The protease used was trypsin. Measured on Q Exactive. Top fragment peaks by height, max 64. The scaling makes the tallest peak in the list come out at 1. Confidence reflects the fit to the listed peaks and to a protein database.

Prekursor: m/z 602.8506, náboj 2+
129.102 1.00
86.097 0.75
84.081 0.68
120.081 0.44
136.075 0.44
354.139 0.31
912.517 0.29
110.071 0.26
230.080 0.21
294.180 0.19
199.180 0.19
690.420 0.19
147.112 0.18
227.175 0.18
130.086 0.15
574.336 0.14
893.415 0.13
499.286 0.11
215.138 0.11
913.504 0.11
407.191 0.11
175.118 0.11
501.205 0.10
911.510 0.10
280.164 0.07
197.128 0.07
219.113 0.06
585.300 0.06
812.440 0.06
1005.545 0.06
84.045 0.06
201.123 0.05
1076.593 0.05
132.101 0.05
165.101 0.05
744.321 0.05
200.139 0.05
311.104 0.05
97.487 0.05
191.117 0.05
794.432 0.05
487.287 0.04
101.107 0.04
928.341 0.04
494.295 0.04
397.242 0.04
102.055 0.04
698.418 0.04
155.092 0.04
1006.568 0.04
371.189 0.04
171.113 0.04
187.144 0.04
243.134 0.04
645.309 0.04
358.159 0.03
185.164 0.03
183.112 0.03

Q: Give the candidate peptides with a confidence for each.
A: KADSLPVTVFK
Est. probability: 0.99

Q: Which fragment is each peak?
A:
  147.11 y1
  294.18 y2
  494.30 y4
  690.42 y6
  1005.55 y9
  1076.59 y10
  200.14 b2
  812.44 b8
  911.51 b9
  129.10 y1-18
  130.09 y1-17
  183.11 b2-17
  794.43 b8-18
  101.11 a1
  397.24 internal-SLPV
  84.08 Imm-K-17
  86.10 Imm-L/I
  120.08 Imm-F